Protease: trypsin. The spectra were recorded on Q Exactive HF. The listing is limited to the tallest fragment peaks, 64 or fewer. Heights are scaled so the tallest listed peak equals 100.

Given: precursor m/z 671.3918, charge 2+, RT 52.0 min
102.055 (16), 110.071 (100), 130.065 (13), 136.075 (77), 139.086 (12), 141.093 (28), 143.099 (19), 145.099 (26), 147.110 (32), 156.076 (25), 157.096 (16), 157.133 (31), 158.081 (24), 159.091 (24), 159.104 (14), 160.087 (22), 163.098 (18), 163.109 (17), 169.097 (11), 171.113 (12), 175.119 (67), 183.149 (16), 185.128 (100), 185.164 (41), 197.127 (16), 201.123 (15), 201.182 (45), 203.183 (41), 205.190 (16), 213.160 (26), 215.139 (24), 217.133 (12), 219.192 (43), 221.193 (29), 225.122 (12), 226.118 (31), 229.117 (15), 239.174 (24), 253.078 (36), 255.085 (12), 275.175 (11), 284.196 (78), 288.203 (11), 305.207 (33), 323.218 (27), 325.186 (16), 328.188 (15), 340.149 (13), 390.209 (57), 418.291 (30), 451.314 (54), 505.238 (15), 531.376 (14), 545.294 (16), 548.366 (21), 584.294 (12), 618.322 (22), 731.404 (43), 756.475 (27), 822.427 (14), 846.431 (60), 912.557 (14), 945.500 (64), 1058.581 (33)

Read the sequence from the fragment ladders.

Precursor at m/z 671.3918 and 2+, hence neutral mass 1340.769 Da.

y series from the C-terminal end, starting value H2O + H+ (19.018):
y1 175.119: +156.101 = R
y3 390.209: +215.090 = a gap that fits N + T, or Q + S (order open)
y4 505.238: +115.029 = D
y5 618.322: +113.084 = L/I
y6 731.404: +113.082 = L/I
y7 846.431: +115.027 = D
y8 945.500: +99.069 = V
y9 1058.581: +113.081 = L/I
How far from the last y ion to MH+? 283.20 = a gap of unknown composition

b-ion ladder, read starting at the N-terminus, from a single proton (1.007):
b2 185.128: +184.121 = a gap that fits A + L/I (order open)
b3 284.196: +99.068 = V

These steps get as far as {184.121}VLVDLLD{215.090}R, leaving the gaps open. L is written for L/I.

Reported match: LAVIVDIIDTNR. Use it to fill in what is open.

The gap of 184.121 is LA, calculated 184.121.
The gap of 215.090 is TN, calculated 215.091.
Whole peptide: calculated 1340.766 Da, measured 1340.769.

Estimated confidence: secure
Explained peaks:
185.13: b2
284.20: b3
175.12: y1
945.50: y8
846.43: y7
390.21: y3
731.40: y6
1058.58: y9
157.13: a2
618.32: y5
505.24: y4
328.19: internal IVD